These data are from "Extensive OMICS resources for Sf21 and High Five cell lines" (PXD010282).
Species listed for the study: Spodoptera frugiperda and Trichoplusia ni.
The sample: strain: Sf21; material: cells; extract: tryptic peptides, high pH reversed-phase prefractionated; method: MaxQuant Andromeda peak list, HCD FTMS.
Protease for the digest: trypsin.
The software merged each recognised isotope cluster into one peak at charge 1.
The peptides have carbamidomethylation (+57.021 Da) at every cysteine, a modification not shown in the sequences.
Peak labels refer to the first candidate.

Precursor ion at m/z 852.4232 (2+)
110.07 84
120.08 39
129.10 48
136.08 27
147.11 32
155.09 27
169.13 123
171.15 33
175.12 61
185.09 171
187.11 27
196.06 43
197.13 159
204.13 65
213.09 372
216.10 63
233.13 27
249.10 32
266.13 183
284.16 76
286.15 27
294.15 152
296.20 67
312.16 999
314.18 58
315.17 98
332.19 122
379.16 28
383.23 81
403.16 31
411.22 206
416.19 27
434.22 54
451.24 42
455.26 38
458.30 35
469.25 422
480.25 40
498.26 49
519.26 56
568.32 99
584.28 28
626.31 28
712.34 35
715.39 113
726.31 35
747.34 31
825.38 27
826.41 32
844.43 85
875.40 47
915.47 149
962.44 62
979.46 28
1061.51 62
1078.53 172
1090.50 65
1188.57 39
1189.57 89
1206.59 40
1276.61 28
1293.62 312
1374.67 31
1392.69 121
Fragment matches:
y1 +K	147.11
y2 +G	204.13
y3 +Q	332.19
y4 +H	469.25
y5 +V	568.32
y6 +F	715.39
y7 +E	844.43
y8 +A	915.47
y9 +Y	1078.53
y10 +Q	1206.59
y11 +S	1293.62
y12 +V	1392.69
b2 +DP	213.09
b3 +V	312.16
b4 +V	411.22
b5 +S	498.26
b6 +Q	626.31
y1-H2O	129.10
y2-NH3	187.11
y3-H2O	314.18
y3-NH3	315.17
y4-H2O	451.24
y9-NH3	1061.51
y10-H2O	1188.57
y10-NH3	1189.57
y11-NH3	1276.61
y12-H2O	1374.67
b3-H2O	294.15
b5-H2O	480.25
a2	185.09
a3	284.16
a4	383.23
int(PV-CO)	169.13
int(PV)	197.13
int(SQ)	216.10
int(HQ)	266.13
int(PVV)	296.20
int(SQY)	379.16
imm(H)	110.07
imm(F)	120.08
imm(Y)	136.08
Peptide matches:
1. DPVVSQYAEFVHQGK (very strong)
Mods: none | Calculated mass: 1702.8315 Da | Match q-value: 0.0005